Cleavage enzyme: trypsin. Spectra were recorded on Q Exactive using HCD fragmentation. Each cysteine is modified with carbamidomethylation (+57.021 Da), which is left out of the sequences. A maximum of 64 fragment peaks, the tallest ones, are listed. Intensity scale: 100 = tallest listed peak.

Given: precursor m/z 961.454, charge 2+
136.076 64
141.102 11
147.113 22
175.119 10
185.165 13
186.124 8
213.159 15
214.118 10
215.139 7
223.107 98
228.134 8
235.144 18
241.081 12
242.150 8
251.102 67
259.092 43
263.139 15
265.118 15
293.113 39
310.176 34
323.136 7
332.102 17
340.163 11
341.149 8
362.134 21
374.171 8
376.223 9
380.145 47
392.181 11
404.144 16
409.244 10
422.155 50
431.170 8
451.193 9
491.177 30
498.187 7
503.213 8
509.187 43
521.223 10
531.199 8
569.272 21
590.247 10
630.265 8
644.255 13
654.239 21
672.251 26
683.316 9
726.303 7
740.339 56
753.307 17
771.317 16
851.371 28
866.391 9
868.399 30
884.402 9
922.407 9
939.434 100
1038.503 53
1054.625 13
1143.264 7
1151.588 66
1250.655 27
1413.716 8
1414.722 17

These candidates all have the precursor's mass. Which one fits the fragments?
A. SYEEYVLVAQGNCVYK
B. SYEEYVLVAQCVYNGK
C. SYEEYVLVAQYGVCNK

Result: A, SYEEYVLVAQGNCVYK. b and y ions matched: 18 for A, 14 for B and 14 for C.

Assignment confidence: 0.99
Peak identities: 136.076 immonium Y; 147.113 y1; 185.165 int. VL-CO; 213.159 int. VL; 223.107 a2; 235.144 int. YV-CO; 241.081 int. EE-H2O; 251.102 b2; 259.092 int. EE; 263.139 int. YV; 265.118 int. YE-CO; 293.113 int. YE; 310.176 y2; 332.102 int. GNC; 362.134 b3-H2O; 374.171 int. EYV-H2O; 376.223 int. YVL; 380.145 b3; 392.181 int. EYV; 404.144 int. YEE-H2O; 409.244 y3; 422.155 int. YEE; 431.170 int. GNCV; 491.177 b4-H2O; 509.187 b4; 521.223 int. EEYV; 569.272 y4; 644.255 a5; 654.239 b5-H2O; 672.251 b5; 683.316 y5; 740.339 y6; 753.307 b6-H2O; 771.317 b6; 851.371 y7-NH3; 866.391 b7-H2O; 868.399 y7; 884.402 b7; 922.407 y8-NH3; 939.434 y8; 1038.503 y9; 1151.588 y10; 1250.655 y11; 1413.716 y12